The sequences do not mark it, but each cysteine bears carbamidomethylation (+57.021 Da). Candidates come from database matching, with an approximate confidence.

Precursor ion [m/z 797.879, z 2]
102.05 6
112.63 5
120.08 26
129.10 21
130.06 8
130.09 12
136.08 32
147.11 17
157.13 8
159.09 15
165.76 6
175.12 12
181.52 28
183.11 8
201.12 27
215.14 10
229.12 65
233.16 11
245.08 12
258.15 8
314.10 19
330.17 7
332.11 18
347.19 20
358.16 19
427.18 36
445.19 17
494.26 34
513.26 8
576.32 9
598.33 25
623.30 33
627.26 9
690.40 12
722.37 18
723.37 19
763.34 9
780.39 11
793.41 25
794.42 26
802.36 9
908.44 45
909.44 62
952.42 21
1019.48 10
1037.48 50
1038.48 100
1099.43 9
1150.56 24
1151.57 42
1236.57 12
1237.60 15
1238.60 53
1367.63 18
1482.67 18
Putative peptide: IDESLEDAVEFAEK, very high, 99%
Formula: C69H107N15O28; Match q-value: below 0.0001; Protein: Pyruvate dehydrogenase E1 component subunit alpha (KIW84_045578, A0A9D4XLG9); Residues the ladder does not order: I1-D2, A12-E13
Explained peaks: 147.11 y1+, 347.19 y3+, 494.26 y4+, 623.30 y5+, 722.37 y6+, 793.41 y7+, 908.44 y8+, 1037.48 y9+, 1150.56 y10+, 1237.60 y11+, 229.12 b2+, 358.16 b3+, 445.19 b4+, 129.10 y1-H2O+, 130.09 y1-NH3+, 258.15 y2-H2O+, 427.18 b4-H2O+, 201.12 a2+, 330.17 a3+, 245.08 int. DE, 314.10 int. DES-H2O, 332.11 int. DES, 102.05 immonium E, 120.08 immonium F

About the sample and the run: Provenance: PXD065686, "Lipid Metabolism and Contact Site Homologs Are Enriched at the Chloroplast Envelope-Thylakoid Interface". Derived from Lathyrus oleraceus. The sample: material: chloroplast membrane fraction; extract: sucrose gradient membrane fraction, in-gel tryptic digest. Digestion was done with trypsin. Instrument | Orbitrap Eclipse.